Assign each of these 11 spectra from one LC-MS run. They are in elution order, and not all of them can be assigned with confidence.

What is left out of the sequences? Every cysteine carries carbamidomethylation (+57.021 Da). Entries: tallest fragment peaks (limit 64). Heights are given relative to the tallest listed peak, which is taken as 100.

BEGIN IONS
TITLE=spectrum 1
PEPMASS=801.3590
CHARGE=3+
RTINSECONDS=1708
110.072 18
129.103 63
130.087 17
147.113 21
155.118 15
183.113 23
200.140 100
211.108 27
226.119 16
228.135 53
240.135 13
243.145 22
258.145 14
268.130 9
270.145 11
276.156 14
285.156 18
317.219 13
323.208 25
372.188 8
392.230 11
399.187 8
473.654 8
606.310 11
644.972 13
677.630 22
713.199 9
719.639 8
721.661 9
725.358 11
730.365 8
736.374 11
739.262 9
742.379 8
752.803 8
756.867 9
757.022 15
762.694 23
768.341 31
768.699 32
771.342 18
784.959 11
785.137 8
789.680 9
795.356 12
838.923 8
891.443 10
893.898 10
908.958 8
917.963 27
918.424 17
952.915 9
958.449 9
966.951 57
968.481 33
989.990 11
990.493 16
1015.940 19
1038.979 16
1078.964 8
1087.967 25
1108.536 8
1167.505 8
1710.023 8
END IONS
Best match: NLGSPPKS[Phospho]PTHAS[Phospho]PQHTQTEK (95%)
Formula: C95H154N30O39P2
Calculated mass: 2401.0465 Da
Precursor mass error: +3.6 ppm
Bonds covered: 9 of 20
Neutral mass: 2401.055 Da
Assignments: {"147.113": "y1", "276.156": "y2", "606.310": "y5", "968.481": "y8", "771.342": "y13^2", "1015.940": "y17^2", "1087.967": "y19^2", "228.135": "b2", "285.156": "b3", "372.188": "b4", "958.449": "b9", "129.103": "y1-H2O", "130.087": "y1-NH3", "258.145": "y2-H2O", "725.358": "y6-H2O", "1108.536": "y10-H3PO4", "918.424": "y16-H3PO4^2", "966.951": "y17-H3PO4^2", "1038.979": "y19-H3PO4^2", "1078.964": "y19-H2O^2", "211.108": "b2-NH3", "268.130": "b3-NH3", "200.140": "a2", "768.699": "parent-H3PO4^3", "795.356": "parent-H2O^3", "226.119": "PQ internal", "323.208": "PPK internal", "110.072": "immonium H"}

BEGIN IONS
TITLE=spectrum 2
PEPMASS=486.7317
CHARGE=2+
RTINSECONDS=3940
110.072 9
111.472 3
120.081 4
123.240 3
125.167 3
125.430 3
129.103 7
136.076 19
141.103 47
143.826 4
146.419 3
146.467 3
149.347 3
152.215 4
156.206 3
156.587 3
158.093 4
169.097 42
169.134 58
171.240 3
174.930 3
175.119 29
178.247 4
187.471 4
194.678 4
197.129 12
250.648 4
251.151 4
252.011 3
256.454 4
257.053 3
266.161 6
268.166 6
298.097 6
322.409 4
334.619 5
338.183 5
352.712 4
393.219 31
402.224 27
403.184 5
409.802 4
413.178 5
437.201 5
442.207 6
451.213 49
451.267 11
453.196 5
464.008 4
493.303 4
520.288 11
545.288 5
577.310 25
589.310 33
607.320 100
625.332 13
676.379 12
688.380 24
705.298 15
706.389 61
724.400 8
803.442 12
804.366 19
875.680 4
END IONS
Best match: APVSS[Phospho]LYR (85%) or APVS[Phospho]SLYR (10%)
Formula: C40H66N11O15P
Calculated mass: 971.4477 Da
Precursor mass error: +1.1 ppm
Bonds covered: 6 of 7
Neutral mass: 971.449 Da
Assignments for the first candidate: {"175.119": "y1", "338.183": "y2", "451.267": "y3", "705.298": "y5", "804.366": "y6", "451.213": "y7^2", "169.097": "b2", "268.166": "b3", "158.093": "y1-NH3", "520.288": "y4-H3PO4", "607.320": "y5-H3PO4", "706.389": "y6-H3PO4", "803.442": "y7-H3PO4", "402.224": "y7-H3PO4^2", "442.207": "y7-H2O^2", "141.103": "a2", "169.134": "PV-CO internal", "197.129": "PV internal", "136.076": "immonium Y"}

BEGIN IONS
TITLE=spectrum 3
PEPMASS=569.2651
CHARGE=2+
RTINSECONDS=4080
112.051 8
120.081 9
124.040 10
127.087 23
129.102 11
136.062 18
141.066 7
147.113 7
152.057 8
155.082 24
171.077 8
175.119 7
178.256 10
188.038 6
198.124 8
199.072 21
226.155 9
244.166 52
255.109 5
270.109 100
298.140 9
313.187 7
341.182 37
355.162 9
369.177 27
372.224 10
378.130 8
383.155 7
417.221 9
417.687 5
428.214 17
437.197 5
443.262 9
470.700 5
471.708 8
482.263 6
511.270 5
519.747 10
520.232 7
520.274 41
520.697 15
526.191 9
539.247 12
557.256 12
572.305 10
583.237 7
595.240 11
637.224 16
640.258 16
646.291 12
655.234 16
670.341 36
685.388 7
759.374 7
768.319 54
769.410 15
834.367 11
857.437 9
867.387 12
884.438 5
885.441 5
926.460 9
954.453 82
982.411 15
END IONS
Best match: LS[Phospho]GDLEAGAPK (99%)
Formula: C45H77N12O20P
Calculated mass: 1136.5115 Da
Precursor mass error: +3.7 ppm
Bonds covered: 7 of 10
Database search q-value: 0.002
Neutral mass: 1136.516 Da
Assignments: {"147.113": "y1", "244.166": "y2", "372.224": "y4", "443.262": "y5", "572.305": "y6", "685.388": "y7", "857.437": "y9", "129.102": "y1-H2O", "226.155": "y2-H2O", "926.460": "y10-H3PO4", "355.162": "b4-H3PO4", "520.274": "parent-H3PO4^2"}

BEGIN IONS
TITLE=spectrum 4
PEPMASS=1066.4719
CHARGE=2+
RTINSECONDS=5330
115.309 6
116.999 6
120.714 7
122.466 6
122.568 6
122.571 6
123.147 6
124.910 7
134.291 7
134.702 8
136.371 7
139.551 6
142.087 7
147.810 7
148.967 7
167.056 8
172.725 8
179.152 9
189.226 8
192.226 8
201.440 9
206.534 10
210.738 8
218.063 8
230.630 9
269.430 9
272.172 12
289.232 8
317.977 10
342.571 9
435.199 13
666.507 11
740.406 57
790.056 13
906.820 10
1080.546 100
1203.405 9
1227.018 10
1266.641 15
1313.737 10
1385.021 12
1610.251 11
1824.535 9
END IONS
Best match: DEASS[Phospho]PAQSVPQDPAQTAPR (50%) or DEAS[Phospho]SPAQSVPQDPAQTAPR (10%)
Neutral mass: 2130.929 Da
Assignments for the first candidate: {"272.172": "y2", "740.406": "y7", "1080.546": "y10", "1266.641": "y12"}

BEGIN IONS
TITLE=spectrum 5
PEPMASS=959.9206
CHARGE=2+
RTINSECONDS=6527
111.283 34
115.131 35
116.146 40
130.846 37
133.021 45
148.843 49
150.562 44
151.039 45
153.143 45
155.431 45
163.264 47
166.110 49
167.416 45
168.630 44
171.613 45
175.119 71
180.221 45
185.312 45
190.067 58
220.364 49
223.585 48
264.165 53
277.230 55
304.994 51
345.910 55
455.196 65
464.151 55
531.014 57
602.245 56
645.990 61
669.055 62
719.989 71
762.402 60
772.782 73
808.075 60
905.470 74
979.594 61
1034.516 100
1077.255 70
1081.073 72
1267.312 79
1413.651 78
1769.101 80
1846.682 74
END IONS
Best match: S[Phospho]DSDTLSVETSPSSVATR (30%) or SDSDT[Phospho]LSVETSPSSVATR (15%) or SDSDTLS[Phospho]VETSPSSVATR (10%)
Neutral mass: 1917.827 Da
Assignments for the first candidate: {"175.119": "y1", "905.470": "y9", "1034.516": "y10"}

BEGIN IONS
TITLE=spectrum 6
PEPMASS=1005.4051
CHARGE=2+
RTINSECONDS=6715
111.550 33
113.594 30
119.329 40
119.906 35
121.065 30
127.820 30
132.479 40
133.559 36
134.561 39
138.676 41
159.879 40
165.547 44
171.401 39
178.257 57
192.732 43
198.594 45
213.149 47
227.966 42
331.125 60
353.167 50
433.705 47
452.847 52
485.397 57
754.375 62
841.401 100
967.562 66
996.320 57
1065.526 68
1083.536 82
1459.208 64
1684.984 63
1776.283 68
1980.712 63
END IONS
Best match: DSQENS[Phospho]DAELSSSEYIR (90%)
Formula: C77H121N22O39P
Calculated mass: 2008.7899 Da
Precursor mass error: +2.9 ppm
Bonds covered: 4 of 16
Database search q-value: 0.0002
Neutral mass: 2008.796 Da
Assignments: {"754.375": "y6", "841.401": "y7", "1083.536": "y9", "331.125": "b3", "1065.526": "y9-H2O"}

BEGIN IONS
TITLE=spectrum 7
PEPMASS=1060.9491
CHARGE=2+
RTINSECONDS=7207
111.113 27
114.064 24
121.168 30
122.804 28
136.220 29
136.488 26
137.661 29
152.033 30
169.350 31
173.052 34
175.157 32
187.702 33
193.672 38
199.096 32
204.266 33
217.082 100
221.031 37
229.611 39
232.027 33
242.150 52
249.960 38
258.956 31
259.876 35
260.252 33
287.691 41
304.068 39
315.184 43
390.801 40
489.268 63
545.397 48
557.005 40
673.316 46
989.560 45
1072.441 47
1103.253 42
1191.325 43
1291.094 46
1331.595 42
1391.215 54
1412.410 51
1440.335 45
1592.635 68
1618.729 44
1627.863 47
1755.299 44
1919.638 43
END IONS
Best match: SELQAYIEQCQDS[Phospho]PTSGK (90%)
Formula: C84H134N23O37PS
Calculated mass: 2119.8769 Da
Precursor mass error: +3.2 ppm
Bonds covered: 3 of 17
Neutral mass: 2119.884 Da
Assignments: {"489.268": "y5", "1592.635": "y13", "217.082": "b2", "673.316": "y7-H3PO4", "1331.595": "y12-H3PO4"}

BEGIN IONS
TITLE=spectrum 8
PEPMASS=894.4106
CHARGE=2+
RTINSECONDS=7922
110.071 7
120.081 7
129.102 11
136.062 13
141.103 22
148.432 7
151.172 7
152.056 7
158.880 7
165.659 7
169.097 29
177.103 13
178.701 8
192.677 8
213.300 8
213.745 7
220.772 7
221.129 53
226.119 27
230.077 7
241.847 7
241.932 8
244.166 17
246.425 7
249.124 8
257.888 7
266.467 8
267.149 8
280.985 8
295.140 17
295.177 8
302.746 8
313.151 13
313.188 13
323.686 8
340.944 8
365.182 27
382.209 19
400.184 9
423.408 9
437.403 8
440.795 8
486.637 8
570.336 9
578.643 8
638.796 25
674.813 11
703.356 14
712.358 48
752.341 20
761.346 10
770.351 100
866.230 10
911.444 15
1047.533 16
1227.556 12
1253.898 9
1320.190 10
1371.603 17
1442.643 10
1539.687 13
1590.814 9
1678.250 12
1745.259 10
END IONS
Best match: TFPAGSSLEEASLSS[Phospho]PK (85%)
Formula: C74H119N18O31P
Calculated mass: 1786.8026 Da
Precursor mass error: +2.2 ppm
Bonds covered: 5 of 16
Neutral mass: 1786.807 Da
Assignments: {"244.166": "y2", "1227.556": "y11", "1371.603": "y13", "1442.643": "y14", "1539.687": "y15", "770.351": "y15^2", "249.124": "b2", "129.102": "y1-H2O", "313.188": "y3-H3PO4", "761.346": "y15-H2O^2", "221.129": "a2", "226.119": "PAG internal", "313.151": "PAGS internal", "400.184": "PAGSS internal", "120.081": "immonium F"}

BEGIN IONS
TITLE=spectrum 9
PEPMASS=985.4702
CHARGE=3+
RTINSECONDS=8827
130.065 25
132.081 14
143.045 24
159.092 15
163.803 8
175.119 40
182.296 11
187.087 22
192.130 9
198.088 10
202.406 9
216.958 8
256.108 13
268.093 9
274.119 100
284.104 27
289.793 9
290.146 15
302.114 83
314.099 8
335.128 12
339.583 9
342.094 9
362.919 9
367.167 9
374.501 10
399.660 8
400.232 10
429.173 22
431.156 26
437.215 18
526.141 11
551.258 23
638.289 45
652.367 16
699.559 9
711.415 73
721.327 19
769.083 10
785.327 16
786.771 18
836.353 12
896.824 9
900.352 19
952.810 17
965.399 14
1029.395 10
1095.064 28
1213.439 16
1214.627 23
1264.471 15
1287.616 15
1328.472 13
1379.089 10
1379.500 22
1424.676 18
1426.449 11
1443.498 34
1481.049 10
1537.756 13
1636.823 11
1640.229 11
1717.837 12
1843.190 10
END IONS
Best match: S[Phospho]QSGSPAAPVEQVVIHTDTSGDPTLPQR (65%) or SQSGS[Phospho]PAAPVEQVVIHTDTSGDPTLPQR (20%) or SQS[Phospho]GSPAAPVEQVVIHTDTSGDPTLPQR (5%)
Neutral mass: 2953.389 Da
Assignments for the first candidate: {"175.119": "y1", "400.232": "y3", "711.415": "y6", "1287.616": "y12", "1424.676": "y13", "1537.756": "y14", "1636.823": "y15", "1095.064": "y20^2", "1214.627": "y23^2", "198.088": "b2-H3PO4", "429.173": "b5-H3PO4", "952.810": "parent-H3PO4^3", "652.367": "PVEQVV internal"}

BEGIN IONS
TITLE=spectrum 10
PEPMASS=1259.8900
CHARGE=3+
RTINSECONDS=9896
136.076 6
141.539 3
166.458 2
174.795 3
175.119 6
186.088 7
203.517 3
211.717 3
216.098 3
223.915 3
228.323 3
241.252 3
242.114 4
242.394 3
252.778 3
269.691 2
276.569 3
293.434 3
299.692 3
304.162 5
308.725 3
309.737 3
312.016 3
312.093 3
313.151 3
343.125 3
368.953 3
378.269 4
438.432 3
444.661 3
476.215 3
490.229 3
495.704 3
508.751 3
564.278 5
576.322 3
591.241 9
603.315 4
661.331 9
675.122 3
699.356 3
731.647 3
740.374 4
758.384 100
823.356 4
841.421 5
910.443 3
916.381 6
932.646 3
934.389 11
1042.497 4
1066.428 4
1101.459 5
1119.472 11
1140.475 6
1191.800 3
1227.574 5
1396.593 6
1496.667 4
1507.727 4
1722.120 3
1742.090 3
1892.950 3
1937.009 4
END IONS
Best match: GQPGSAYDGTGQPSAAYLSMSQGAVANANST[Phospho]PPPYER (80%) or GQPGSAYDGTGQPSAAYLSMSQGAVANANS[Phospho]TPPPYER (5%)
Neutral mass: 3776.648 Da
Assignments for the first candidate: {"175.119": "y1", "304.162": "y2", "564.278": "y4", "661.331": "y5", "758.384": "y6", "1140.475": "y9", "1396.593": "y12", "186.088": "b2", "934.389": "b10", "1119.472": "b12", "740.374": "y6-H2O", "841.421": "y7-H3PO4", "1042.497": "y9-H3PO4", "1227.574": "y11-H3PO4", "916.381": "b10-H2O", "1101.459": "b12-H2O", "216.098": "SQ internal", "242.114": "PGS internal", "313.151": "QPS internal", "476.215": "PGSAY internal", "490.229": "PSAAY internal", "591.241": "PGSAYD internal", "603.315": "PSAAYL internal", "136.076": "immonium Y"}

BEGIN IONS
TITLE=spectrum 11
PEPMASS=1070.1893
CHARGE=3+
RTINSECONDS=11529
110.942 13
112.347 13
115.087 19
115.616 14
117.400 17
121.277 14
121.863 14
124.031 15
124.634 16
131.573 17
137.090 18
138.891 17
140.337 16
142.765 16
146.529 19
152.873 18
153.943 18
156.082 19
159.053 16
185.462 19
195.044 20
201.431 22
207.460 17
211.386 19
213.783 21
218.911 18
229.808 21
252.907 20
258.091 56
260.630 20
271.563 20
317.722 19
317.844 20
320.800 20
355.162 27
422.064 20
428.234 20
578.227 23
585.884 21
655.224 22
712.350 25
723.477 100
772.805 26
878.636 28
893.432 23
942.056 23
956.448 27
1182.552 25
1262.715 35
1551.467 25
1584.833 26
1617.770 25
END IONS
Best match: VPMAGVGGTEGPEQLPAPCPSQTGS[Phospho]PPVGLIK (40%) or VPMAGVGGTEGPEQLPAPCPSQT[Phospho]GSPPVGLIK (10%) or VPMAGVGGTEGPEQLPAPCPS[Phospho]QTGSPPVGLIK (5%)
Neutral mass: 3207.546 Da
Assignments for the first candidate: {"723.477": "y7", "1617.770": "y15", "893.432": "y17^2", "956.448": "b11", "1182.552": "b13", "1262.715": "y13-H3PO4", "355.162": "PEQ internal"}

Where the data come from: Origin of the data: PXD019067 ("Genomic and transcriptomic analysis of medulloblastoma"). Sample organism: Mus musculus. The study asks how loss of the nuclear-envelope phosphatase CTDNEP1 drives MYC-amplified medulloblastoma. Label-free phosphoproteomics compared primary cerebellar neural progenitor cells from Ctdnep1 conditional knockout mice with control mice to find candidate CTDNEP1 substrates. Primary cerebellar neural progenitor cells, trypsin digestion, phosphopeptide analysis; nano-LC (EASY-nLC 1200, PepMap C18, 260 min gradient) on Orbitrap Fusion Lumos, data-dependent HCD MS/MS, label-free; PEAKS Studio 8.5. Recorded for this sample: material: cerebellar neural progenitor cells (primary culture); extract: phosphopeptides. The digesting enzyme was trypsin.